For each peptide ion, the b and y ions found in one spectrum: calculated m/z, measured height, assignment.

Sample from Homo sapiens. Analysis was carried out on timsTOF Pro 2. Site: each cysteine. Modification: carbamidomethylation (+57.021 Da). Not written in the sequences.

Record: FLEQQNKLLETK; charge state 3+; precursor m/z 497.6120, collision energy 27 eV
248.160 <8750> y2+
261.160 <5000> b2+
377.203 <5874> y3+
390.202 <1750> b3+
487.287 <4500> y8++
490.287 <6499> y4+
518.261 <1250> b4+
551.317 <2749> y9++
603.371 <7500> y5+
615.838 <10000> y10++
646.320 <1250> b5+
672.380 <6123> y11++
731.466 <1375> y6+
760.362 <1375> b6+
845.509 <8252> y7+
973.568 <1375> y8+
1001.541 <1500> b8+
1101.626 <3750> y9+

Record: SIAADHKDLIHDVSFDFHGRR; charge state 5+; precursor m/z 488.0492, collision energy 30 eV
336.688 <8984> y5++
388.242 <8696> y3+
394.202 <4783> y6++
458.225 <9419> b5+
467.736 <8408> y7++
476.248 <4204> b9++
511.252 <6523> y8++
560.786 <5220> y9++
595.283 <1449> b6+
618.299 <10000> y10++
672.369 <3044> y5+
686.829 <3623> y11++
723.378 <3479> b7+
799.913 <3044> y13++
934.464 <1884> y7+
1120.565 <1449> y9+

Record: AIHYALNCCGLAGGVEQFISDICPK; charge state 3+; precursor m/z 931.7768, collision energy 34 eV
244.166 <7383> y2+
322.187 <3333> b3+
404.196 <7739> y3+
472.226 <6904> b8++
485.251 <5713> b4+
517.280 <2380> y4+
554.279 <5239> y9++
556.288 <5000> b5+
580.752 <4048> b10++
618.800 <8569> y10++
632.307 <7261> y5+
637.294 <2976> b11++
668.334 <10000> y11++
669.372 <2620> b6+
672.813 <8452> b12++
696.845 <5239> y12++
701.324 <1190> b13++
719.339 <7261> y6+
725.356 <1190> y13++
729.834 <1310> b14++
760.874 <5239> y14++
779.369 <6665> b15++
783.415 <2380> b7+
832.423 <6904> y7+
843.890 <4048> b16++
907.919 <6548> b17++
979.492 <4524> y8+
981.453 <6191> b18++
1005.958 <4761> y18++
1037.995 <2739> b19++
1062.979 <4761> y19++
1103.476 <4761> b9+
1107.550 <4524> y9+
1139.025 <1428> b21++
1160.498 <6069> b10+
1195.567 <1310> b22++
1236.571 <5239> y22++
1236.593 <6309> y10+
1273.582 <4644> b11+
1275.582 <1190> b23++
1335.661 <2620> y11+
1344.619 <1548> b12+
1392.683 <1190> y12+
1401.640 <1310> b13+
1449.704 <5479> y13+
1458.662 <2739> b14+
1520.741 <1310> y14+
1557.730 <1190> b15+
1686.773 <1428> b16+

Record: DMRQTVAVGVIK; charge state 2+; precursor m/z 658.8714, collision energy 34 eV
260.197 <4866> y2+
403.176 <7974> b3+
416.287 <3784> y4+
515.355 <3379> y5+
586.392 <10000> y6+
632.282 <3108> b5+
731.350 <3108> b6+
786.508 <2837> y8+
802.388 <5137> b7+
914.567 <1757> y9+
958.477 <3108> b9+
1057.546 <1351> b10+
1170.630 <1757> b11+

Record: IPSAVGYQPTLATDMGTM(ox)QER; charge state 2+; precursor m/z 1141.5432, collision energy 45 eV
369.213 <9360> b4+
468.282 <7236> b5+
525.303 <7446> b6+
688.366 <10000> b7+
737.325 <6597> y6+
816.425 <2554> b8+
868.365 <2554> y7+
1014.525 <2128> b10+
1268.561 <5317> y11+
1466.661 <7236> y13+
1594.720 <2340> y14+
1602.783 <8086> b16+

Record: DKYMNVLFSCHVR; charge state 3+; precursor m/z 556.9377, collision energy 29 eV
329.658 <6001> y5++
407.193 <4126> b3+
411.246 <4500> y3+
509.269 <5000> y8++
538.233 <3625> b4+
566.290 <7500> y9++
571.277 <8125> y4+
652.276 <6377> b5+
658.309 <10000> y5+
751.344 <5127> b6+
805.377 <6875> y6+
864.428 <2876> b7+
918.461 <5498> y7+
1017.530 <1375> y8+

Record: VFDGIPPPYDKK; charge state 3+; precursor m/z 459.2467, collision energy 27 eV
275.208 <10000> y2+
422.732 <7271> y7++
553.298 <2598> y4+
650.351 <3247> y5+
747.404 <1299> y6+
844.456 <3767> y7+

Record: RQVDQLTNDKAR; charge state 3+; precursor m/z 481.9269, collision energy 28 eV
245.143 <268> y4++
246.156 <542> y2+
250.135 <210> b4++
285.167 <650> b2+
302.164 <726> y5++
314.164 <338> b5++
352.688 <898> y6++
370.706 <185> b6++
374.251 <3735> y3+
384.235 <1230> b3+
409.230 <287> y7++
421.230 <637> b7++
473.259 <64> y8++
489.278 <1919> y4+
499.262 <10000> b4+
580.307 <268> y10++
599.812 <312> b10++
603.321 <3494> y5+
627.321 <8496> b5+
635.331 <427> b11++
644.336 <261> y11++
704.369 <4978> y6+
740.405 <1351> b6+
817.453 <1160> y7+
841.453 <217> b7+
945.511 <70> y8+
955.496 <223> b8+
1060.538 <147> y9+
1070.522 <172> b9+

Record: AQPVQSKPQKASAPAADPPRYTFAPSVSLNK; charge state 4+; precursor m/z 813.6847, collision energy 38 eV
372.716 <5200> y7++
396.224 <4133> b4+
461.272 <1466> y4+
739.410 <10000> b7+
744.425 <7598> y7+
780.928 <6533> b16++
788.928 <3066> y14++
815.462 <7866> y8+
838.442 <3601> b17++
962.531 <1466> y9+
966.005 <7466> y18++
1045.039 <7598> y20++
1080.558 <5601> y21++
1257.161 <6001> y24++
1321.722 <1333> b13+